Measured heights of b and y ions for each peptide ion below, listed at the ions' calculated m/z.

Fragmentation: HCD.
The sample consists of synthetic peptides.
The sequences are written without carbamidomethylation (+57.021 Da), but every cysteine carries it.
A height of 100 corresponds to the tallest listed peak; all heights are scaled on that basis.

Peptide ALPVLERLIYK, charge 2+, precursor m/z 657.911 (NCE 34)
	147.113 <10> "y_1+"
	185.128 <6> "b_2+"
	282.181 <2> "b_3+"
	310.176 <16> "y_2+"
	381.250 <1> "b_4+"
	423.260 <1> "y_3+"
	467.790 <1> "y_7++"
	517.324 <2> "y_8++"
	565.850 <100> "y_9++"
	622.392 <4> "y_10++"
	692.445 <4> "y_5+"
	779.477 <2> "b_7+"
	892.561 <3> "b_8+"
	934.572 <27> "y_7+"
	1005.646 <7> "b_9+"
	1033.641 <13> "y_8+"
	1130.693 <36> "y_9+"
	1168.709 <3> "b_10+"

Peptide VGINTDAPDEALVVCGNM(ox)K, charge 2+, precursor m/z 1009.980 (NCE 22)
	270.181 <2> "b_3+"
	294.148 <2> "y_2+"
	384.224 <9> "b_4+"
	408.191 <2> "y_3+"
	465.213 <12> "y_4+"
	485.272 <6> "b_5+"
	600.299 <20> "b_6+"
	625.243 <44> "y_5+"
	671.336 <30> "b_7+"
	674.815 <3> "y_12++"
	710.334 <2> "y_13++"
	724.312 <45> "y_6+"
	823.380 <21> "y_7+"
	875.393 <16> "y_16++"
	883.416 <3> "b_9+"
	931.935 <7> "y_17++"
	936.464 <12> "y_8+"
	960.445 <5> "y_18++"
	1007.501 <11> "y_9+"
	1012.458 <5> "b_10+"
	1083.495 <6> "b_11+"
	1136.544 <6> "y_10+"
	1196.579 <12> "b_12+"
	1251.571 <3> "y_11+"
	1295.648 <21> "b_13+"
	1348.624 <100> "y_12+"
	1394.716 <14> "b_14+"
	1419.661 <28> "y_13+"
	1534.688 <18> "y_14+"
	1554.747 <4> "b_15+"
	1635.735 <9> "y_15+"
	1749.778 <2> "y_16+"

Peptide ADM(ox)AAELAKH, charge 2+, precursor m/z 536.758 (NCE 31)
	156.077 <100> "y_1+"
	187.071 <11> "b_2+"
	284.172 <20> "y_2+"
	334.107 <58> "b_3+"
	355.209 <18> "y_3+"
	370.208 <3> "y_7++"
	405.144 <24> "b_4+"
	443.726 <70> "y_8++"
	468.293 <20> "y_4+"
	476.181 <13> "b_5+"
	501.240 <39> "y_9++"
	597.336 <34> "y_5+"
	605.224 <10> "b_6+"
	668.373 <60> "y_6+"
	718.308 <10> "b_7+"
	739.410 <55> "y_7+"
	789.345 <8> "b_8+"
	886.445 <7> "y_8+"
	917.440 <4> "b_9+"

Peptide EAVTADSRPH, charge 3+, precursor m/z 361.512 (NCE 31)
	156.077 <15> "y_1+"
	201.087 <7> "b_2+"
	248.635 <35> "y_4++"
	253.130 <17> "y_2+"
	306.148 <9> "y_5++"
	341.667 <21> "y_6++"
	392.191 <18> "y_7++"
	409.231 <5> "y_3+"
	496.263 <73> "y_4+"
	611.290 <100> "y_5+"
	682.327 <46> "y_6+"
	783.374 <17> "y_7+"

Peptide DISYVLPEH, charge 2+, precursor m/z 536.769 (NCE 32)
	156.077 <33> "y_1+"
	229.118 <19> "b_2+"
	285.119 <5> "y_2+"
	316.150 <8> "b_3+"
	382.172 <100> "y_3+"
	495.256 <25> "y_4+"
	578.282 <2> "b_5+"
	594.325 <15> "y_5+"
	757.388 <6> "y_6+"
	844.420 <19> "y_7+"

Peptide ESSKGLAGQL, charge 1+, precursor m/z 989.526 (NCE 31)
	432.209 <36> "b_4+"
	489.230 <56> "b_5+"
	602.314 <100> "b_6+"
	673.352 <88> "b_7+"
	686.420 <77> "y_7+"
	730.373 <35> "b_8+"
	773.452 <30> "y_8+"
	858.432 <72> "b_9+"